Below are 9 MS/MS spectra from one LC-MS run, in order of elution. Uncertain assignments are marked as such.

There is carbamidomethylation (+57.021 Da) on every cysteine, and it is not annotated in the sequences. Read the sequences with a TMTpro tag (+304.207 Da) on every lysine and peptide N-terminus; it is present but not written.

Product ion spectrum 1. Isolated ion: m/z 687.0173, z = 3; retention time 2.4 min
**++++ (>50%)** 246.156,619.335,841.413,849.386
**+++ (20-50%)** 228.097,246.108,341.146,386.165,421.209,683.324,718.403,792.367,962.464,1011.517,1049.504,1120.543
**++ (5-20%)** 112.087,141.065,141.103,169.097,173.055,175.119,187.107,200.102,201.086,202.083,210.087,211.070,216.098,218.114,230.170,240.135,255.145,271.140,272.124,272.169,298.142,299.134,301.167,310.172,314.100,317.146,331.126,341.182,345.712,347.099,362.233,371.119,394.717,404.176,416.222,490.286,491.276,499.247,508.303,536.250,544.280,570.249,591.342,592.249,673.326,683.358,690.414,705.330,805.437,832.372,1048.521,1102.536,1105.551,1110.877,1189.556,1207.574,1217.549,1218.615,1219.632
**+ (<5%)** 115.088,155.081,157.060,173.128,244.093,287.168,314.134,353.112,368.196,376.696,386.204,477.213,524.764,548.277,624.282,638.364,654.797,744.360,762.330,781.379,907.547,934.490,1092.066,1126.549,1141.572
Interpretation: GEQVSQN[Deamidated]GLPAEQGSPR (prob. 0.95)
Share of listed intensity explained: 33% | Protein's organism: Homo sapiens | Stretches of unproven order: G14-S15
Peak identities: immonium R-NH3 = 112.087, y1 = 175.119, y4-NH3++ = 200.102, y2-NH3 = 255.145, y2 = 272.169, internal SQN[Deamidated] = 331.126, b1 = 362.233, internal AEQG = 386.165, y4 = 416.222, y8++ = 421.209, b2 = 491.276, y5 = 544.280, internal PAEQGS = 570.249, a3 = 591.342, b3 = 619.335, y6 = 673.326, b4 = 718.403, y7 = 744.360, b5 = 805.437, y8 = 841.413, y10 = 1011.517, b7 = 1048.521, b8 = 1105.551, y11 = 1126.549, b9 = 1218.615

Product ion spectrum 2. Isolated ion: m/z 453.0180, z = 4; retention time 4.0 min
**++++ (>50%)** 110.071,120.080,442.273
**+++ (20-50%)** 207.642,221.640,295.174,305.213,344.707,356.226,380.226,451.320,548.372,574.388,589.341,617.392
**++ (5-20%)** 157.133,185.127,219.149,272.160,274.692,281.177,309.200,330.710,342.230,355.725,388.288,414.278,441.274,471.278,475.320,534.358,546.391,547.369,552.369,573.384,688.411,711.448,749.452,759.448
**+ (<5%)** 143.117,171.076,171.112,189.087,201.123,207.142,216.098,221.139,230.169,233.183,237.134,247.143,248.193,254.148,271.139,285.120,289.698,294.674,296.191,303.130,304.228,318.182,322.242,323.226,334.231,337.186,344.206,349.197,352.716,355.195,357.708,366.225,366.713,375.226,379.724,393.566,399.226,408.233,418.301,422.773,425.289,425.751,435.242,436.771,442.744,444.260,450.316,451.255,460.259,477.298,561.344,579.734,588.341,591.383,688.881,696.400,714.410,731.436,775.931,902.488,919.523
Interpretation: HFVALSTNT[Dehydrated]TK (prob. 0.80); else HFVALSTNTT[Dehydrated]K (prob. 0.10)
These differ only in where the modification sits.
Protein's organism: Homo sapiens
Peak identities, assuming the first: immonium H = 110.071, immonium F = 120.080, internal VA-CO = 143.117, internal AL-CO = 157.133, internal ST-H2O = 171.076, internal VA = 171.112, internal AL = 185.127, internal ST = 189.087, internal LS = 201.123, internal TN = 216.098, internal FV-CO = 219.149, b1++ = 221.640, internal FV = 247.143, internal ALS-H2O = 254.148, internal ALS = 272.160, internal STN-H2O = 285.120, b2++ = 295.174, internal STN = 303.130, cleaved tag = 305.213, y3-H2O++ = 309.200, internal FVA = 318.182, b3++ = 344.707, y4-H2O++ = 366.225, y4-NH3++ = 366.713, y4++ = 375.226, b4++ = 380.226, a1 = 414.278, y5++ = 425.751, b5++ = 436.771, b1 = 442.273, y1 = 451.320, y6-H2O++ = 460.259, b6-H2O++ = 471.278, y2-H2O = 534.358, y2 = 552.369, a2 = 561.344, b2 = 589.341, y3-H2O = 617.392, b3 = 688.411, y4-H2O = 731.436, y4 = 749.452, b4 = 759.448, y6-H2O = 919.523

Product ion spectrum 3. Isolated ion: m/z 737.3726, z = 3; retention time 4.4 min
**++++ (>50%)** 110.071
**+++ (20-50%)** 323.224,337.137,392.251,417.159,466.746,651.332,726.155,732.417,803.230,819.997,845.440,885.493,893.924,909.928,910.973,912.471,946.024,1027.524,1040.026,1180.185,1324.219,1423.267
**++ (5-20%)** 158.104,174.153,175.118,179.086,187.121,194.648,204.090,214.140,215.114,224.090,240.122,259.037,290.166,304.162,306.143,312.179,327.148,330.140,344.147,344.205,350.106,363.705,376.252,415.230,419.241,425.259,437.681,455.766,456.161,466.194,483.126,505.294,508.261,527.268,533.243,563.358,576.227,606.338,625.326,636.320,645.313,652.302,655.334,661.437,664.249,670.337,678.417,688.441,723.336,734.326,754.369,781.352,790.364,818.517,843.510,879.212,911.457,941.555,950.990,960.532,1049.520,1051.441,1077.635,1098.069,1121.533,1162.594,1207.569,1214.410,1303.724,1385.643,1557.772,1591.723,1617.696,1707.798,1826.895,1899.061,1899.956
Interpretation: AQ[Deamidated]VQLDSDHLEEDIHR (prob. 0.80)
Peak identities: immonium H = 110.071, y1 = 175.118, y2 = 312.179, b1 = 376.252, y3 = 425.259, b2 = 505.294, y5-NH3 = 652.302, b4 = 732.417, y6-NH3 = 781.352, y7 = 911.457, b6 = 960.532, b8 = 1162.594

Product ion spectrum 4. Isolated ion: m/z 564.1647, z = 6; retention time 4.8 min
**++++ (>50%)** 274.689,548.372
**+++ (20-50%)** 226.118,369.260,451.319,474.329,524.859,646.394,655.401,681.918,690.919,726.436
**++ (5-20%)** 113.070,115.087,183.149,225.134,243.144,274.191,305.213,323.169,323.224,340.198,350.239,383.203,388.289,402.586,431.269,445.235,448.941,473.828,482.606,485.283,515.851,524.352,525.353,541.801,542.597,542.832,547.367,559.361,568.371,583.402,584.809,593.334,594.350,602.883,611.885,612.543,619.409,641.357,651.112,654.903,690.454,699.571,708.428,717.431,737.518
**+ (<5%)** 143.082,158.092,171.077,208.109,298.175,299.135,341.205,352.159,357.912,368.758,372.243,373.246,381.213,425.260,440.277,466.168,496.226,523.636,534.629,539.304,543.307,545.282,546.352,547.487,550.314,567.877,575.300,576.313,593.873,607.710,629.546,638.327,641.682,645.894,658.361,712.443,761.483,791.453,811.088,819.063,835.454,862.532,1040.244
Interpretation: KPLTSSSAAPQ[Deamidated]RPISTQRTAAAPK selected as M+2 (prob. 0.35); else KPLTSSSAAPQRPISTQ[Deamidated]RTAAAPK selected as M+2 (prob. 0.30); else KPLTSSSAAPQRPISTQRTAAAPK selected as M+3 (prob. 0.25)
Either deamidation, or the instrument picked a heavier isotope.
Protein's organism: Homo sapiens
Peak identities, assuming the first: internal AA-CO = 115.087, internal AA = 143.082, y2++ = 274.689, internal PIS = 298.175, cleaved tag = 305.213, b1++ = 369.260, internal PQ[Deamidated]R = 383.203, y1 = 451.319, b3++ = 474.329, b4-H2O++ = 515.851, b4++ = 524.859, y2 = 548.372, b5-H2O++ = 559.361, b5++ = 568.371, b6-H2O++ = 602.883, b6++ = 611.885, y3 = 619.409, b7-H2O++ = 646.394, b7++ = 655.401, b8-H2O++ = 681.918, y4 = 690.454, b8++ = 690.919, b9-H2O++ = 717.431, b9++ = 726.436, b1 = 737.518, y5 = 761.483, y6 = 862.532

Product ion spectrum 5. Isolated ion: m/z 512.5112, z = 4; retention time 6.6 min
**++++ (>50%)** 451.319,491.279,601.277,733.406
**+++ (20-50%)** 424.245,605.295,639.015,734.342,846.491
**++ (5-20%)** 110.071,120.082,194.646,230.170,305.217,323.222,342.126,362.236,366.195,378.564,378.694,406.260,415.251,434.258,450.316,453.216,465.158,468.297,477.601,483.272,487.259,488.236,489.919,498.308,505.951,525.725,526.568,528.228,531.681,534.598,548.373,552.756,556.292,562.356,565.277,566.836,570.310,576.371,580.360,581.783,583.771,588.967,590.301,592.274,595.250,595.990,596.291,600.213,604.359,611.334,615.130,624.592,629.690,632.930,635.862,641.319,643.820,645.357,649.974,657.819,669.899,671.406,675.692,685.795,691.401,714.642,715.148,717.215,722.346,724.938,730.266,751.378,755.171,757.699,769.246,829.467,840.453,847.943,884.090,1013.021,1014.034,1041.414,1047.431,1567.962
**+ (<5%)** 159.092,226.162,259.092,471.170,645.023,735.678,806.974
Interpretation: EGLELPEDEEEK and a sodium ion in place of a proton (+21.982 Da), position not fixed by the fragments (prob. 0.90)
Peak identities: y1++ = 226.162, internal PED = 342.126, y3++ = 366.195, a1 = 406.260, b1 = 434.258, y1 = 451.319, internal PEDE = 471.170, y5++ = 488.236, b2 = 491.279, y6++ = 552.756, y2-H2O = 562.356, a3 = 576.371, y2 = 580.360, y7-H2O++ = 592.274, y7++ = 601.277, b3 = 604.359, y8++ = 657.819, y9++ = 722.346, b4 = 733.406, b5 = 846.491

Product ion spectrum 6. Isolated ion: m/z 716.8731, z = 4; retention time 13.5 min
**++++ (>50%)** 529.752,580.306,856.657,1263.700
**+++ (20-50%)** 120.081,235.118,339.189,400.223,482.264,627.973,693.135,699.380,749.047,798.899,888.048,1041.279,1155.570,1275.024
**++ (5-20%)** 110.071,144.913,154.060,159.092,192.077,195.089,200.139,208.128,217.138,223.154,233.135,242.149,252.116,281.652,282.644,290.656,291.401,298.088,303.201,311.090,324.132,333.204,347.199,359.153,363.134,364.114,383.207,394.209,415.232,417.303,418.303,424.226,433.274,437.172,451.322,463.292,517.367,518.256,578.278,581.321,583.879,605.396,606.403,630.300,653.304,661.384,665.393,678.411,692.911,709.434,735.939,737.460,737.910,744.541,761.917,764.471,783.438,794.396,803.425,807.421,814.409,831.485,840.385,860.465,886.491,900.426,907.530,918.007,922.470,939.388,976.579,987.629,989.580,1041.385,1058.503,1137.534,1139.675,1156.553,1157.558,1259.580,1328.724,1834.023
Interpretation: QM[Oxidation]LVNAFTEQILPHFSTEGPQR selected as M+1 (prob. 0.40)
Peak identities: immonium H = 110.071, immonium F = 120.081, internal TEQ = 359.153, y3-NH3 = 383.207, y3 = 400.223, b1 = 433.274, y9++ = 529.752, y10++ = 578.278, b2 = 580.306, a3 = 665.393, y9 = 1058.503, y10-H2O = 1137.534, y10 = 1155.570

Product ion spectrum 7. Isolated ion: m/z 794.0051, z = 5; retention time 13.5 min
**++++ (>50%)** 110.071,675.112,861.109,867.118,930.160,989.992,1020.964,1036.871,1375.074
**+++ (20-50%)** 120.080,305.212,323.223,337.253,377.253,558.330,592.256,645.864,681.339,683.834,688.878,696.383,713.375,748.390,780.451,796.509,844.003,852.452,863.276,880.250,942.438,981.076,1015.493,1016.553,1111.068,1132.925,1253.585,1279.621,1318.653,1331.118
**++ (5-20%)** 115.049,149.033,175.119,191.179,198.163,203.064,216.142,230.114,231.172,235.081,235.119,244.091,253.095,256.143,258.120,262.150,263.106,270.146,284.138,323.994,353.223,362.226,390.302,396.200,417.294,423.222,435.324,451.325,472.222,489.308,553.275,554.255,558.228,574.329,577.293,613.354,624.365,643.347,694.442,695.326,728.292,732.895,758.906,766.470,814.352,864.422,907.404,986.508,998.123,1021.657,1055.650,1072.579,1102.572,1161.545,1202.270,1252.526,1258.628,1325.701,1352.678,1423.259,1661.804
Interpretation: LYLVFPHDSSALSNSFHHLQLFDQDSSNVVSR selected as M+2 (prob. 0.40)
Peak identities: immonium H = 110.071, immonium F = 120.080, y1 = 175.119, y2 = 262.150, cleaved tag = 305.212, a1 = 390.302, y5 = 574.329, y6-H2O = 643.347, y12++ = 683.834, b9++ = 688.878, b3 = 694.442, y7 = 748.390, b11-H2O++ = 758.906, y15-NH3++ = 864.422, y11 = 1253.585

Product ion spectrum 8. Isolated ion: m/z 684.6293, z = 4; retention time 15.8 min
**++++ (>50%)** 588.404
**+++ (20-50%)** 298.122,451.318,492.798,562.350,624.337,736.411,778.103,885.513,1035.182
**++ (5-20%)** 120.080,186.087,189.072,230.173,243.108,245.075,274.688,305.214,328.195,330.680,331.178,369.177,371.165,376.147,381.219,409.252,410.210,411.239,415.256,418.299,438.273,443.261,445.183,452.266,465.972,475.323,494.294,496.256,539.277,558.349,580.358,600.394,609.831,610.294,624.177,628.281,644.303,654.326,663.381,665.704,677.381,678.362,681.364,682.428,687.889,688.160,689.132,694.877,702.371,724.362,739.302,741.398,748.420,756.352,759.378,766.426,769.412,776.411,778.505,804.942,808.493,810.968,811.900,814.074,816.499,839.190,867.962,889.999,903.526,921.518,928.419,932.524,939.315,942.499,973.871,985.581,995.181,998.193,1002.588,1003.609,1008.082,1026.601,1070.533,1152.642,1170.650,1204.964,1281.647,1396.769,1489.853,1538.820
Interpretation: none found

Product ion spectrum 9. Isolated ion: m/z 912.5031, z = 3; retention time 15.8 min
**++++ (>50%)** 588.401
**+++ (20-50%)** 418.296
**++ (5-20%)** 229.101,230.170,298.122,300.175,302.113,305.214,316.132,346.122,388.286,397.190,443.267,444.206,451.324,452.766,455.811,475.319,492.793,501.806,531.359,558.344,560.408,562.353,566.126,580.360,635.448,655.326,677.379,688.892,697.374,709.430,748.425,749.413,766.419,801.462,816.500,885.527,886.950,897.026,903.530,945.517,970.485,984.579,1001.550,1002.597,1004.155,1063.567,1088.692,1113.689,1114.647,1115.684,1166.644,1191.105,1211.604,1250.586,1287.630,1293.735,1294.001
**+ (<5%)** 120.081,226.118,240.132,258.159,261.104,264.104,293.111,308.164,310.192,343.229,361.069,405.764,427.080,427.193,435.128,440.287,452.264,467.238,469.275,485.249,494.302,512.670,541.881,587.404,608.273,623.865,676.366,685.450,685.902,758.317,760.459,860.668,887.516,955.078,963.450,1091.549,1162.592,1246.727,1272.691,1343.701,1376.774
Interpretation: LGIPMSVLMGANIASEVAD[Dehydrated]EK (prob. 0.65); else LGIPMSVLMGANIAS[Dehydrated]EVADEK (prob. 0.10); else LGIPMSVLMGANIASE[Dehydrated]VADEK (prob. 0.05)
These differ only in where the modification sits.
Protein's organism: Homo sapiens
Peak identities, assuming the first: internal PMS-H2O = 298.122, cleaved tag = 305.214, internal PMS = 316.132, b1 = 418.296, y1 = 451.324, b2 = 475.319, a3 = 560.408, y2-H2O = 562.353, y2 = 580.360, b3 = 588.401, y3 = 677.379, b4 = 685.450, y4 = 748.425, b5 = 816.500, b6-H2O = 885.527, b6 = 903.530, b7-H2O = 984.579, b7 = 1002.597, y7 = 1063.567, b8 = 1115.684, b9 = 1246.727, y10-H2O = 1343.701

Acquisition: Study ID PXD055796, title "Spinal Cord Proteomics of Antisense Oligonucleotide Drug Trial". Sampled organism(s): Homo sapiens. Conditions of this sample: run type: fraction series; material: spinal cord tissue; extract: high-pH reversed-phase peptide fraction; fraction: 25. Proteins were subjected to digestion with trypsin. Recorded with HCD fragmentation (instrument: Orbitrap Astral).